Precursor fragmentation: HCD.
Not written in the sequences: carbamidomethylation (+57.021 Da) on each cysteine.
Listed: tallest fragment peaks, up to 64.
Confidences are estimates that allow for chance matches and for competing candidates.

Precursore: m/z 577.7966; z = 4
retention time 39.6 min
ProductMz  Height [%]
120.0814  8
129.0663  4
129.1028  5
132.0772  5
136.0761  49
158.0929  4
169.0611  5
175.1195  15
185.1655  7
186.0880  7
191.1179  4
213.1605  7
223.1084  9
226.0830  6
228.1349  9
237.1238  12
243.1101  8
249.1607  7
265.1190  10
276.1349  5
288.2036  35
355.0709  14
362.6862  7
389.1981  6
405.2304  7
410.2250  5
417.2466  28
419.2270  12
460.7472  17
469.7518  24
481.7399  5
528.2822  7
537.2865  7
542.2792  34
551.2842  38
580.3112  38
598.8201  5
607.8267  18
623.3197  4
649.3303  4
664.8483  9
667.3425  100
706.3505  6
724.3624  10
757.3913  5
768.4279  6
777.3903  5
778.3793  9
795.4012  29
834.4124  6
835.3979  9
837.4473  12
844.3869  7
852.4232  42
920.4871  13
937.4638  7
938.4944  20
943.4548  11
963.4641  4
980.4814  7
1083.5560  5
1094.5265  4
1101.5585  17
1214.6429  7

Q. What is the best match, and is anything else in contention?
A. {"KLHDETLTYLNQGQSYEIR": "confident"}

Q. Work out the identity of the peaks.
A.
imm. Y 136.0761
y1-17 158.0929
y1 175.1195
int QG 186.0880
int LN 228.1349
int TY-28 237.1238
int NQ 243.1101
int TY 265.1190
y2 288.2036
b6^2+ 362.6862
y6-18^2+ 389.1981
b7-18^2+ 410.2250
y3 417.2466
b7^2+ 419.2270
b8-18^2+ 460.7472
b8^2+ 469.7518
y8-18^2+ 481.7399
b9-18^2+ 542.2792
b9^2+ 551.2842
y4 580.3112
b10-18^2+ 598.8201
b10^2+ 607.8267
b5 623.3197
y5-18 649.3303
b11^2+ 664.8483
y5 667.3425
b6-18 706.3505
b6 724.3624
b13^2+ 757.3913
y6-18 777.3903
y6-17 778.3793
y6 795.4012
y7-18 834.4124
y7-17 835.3979
b7 837.4473
y7 852.4232
b8-18 920.4871
b16-18^2+ 937.4638
b8 938.4944
y8-17 963.4641
y8 980.4814
b9-18 1083.5560
y9 1094.5265
b9 1101.5585
b10 1214.6429